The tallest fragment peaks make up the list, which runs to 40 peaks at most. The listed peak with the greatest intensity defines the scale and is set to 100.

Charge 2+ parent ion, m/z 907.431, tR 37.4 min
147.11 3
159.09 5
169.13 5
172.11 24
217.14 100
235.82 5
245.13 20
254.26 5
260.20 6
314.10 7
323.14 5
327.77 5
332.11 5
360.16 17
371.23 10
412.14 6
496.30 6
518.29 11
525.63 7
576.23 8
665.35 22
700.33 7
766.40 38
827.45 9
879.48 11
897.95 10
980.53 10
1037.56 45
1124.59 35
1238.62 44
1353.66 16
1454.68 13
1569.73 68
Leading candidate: MIDTDNSGTITFEELK
Chance of being right: 0.99
Could also be: none found
Modified residues: none; Calculated mass: 1812.8451 Da; Cleavages seen: 13 of 15; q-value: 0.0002
Fragment matches: 147.11 -> y1 +K | 260.20 -> y2 +L | 518.29 -> y4 +EE | 665.35 -> y5 +F | 766.40 -> y6 +T | 879.48 -> y7 +I | 980.53 -> y8 +T | 1037.56 -> y9 +G | 1124.59 -> y10 +S | 1238.62 -> y11 +N | 1353.66 -> y12 +D | 1454.68 -> y13 +T | 1569.73 -> y14 +D | 245.13 -> b2 +MI | 360.16 -> b3 +D | 576.23 -> b5 +TD | 371.23 -> y3-H2O | 217.14 -> a2 | 314.10 -> DTD-H2O internal | 332.11 -> DTD internal

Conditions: The sample material stems from Arabidopsis thaliana. enzyme=trypsin.